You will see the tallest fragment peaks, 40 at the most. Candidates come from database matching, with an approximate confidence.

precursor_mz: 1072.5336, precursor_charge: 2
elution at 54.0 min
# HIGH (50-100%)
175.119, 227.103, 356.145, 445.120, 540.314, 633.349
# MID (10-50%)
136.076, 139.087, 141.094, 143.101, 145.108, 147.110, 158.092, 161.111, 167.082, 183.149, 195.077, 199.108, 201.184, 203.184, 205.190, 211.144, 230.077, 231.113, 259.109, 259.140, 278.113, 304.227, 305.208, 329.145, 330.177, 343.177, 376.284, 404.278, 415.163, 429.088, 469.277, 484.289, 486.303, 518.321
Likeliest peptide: [iTRAQ8plex]-VNDVPEEFM[Oxidation]YNPLTR
Reliability: 0.90
Modifications: an iTRAQ 8-plex tag on the N-terminus and oxidation on M9 | Elemental formula: C88[13C]7H146N23[15N]O30S | Calculated monoisotopic mass: 2143.0563 Da | Intensity explained: 38% | Bonds covered: 5 of 14 | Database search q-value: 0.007 | Protein match: SEC24 homolog A, COPII coat complex component (Sec24a, D3ZZA8) | Observed mass: 2143.053 Da | Residues whose order the peaks leave open: V4-N11, P12-T14
Ions assigned:
y1 175.12
y4 486.30
b1 404.28
b2 518.32
b3 633.35
y1-17 158.09
y2-17 259.14
y4-17 469.28
a1 376.28
NDV internal 329.15
PEE internal 356.15
imm. Y 136.08
whole tag 305.21

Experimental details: The sample derives from Rattus rattus. Recorded for this sample: material: INS-1E insulinoma cells; strain: INS-1E. Enzyme: trypsin. MS instrument: LTQ Orbitrap Velos | fragmentation: HCD.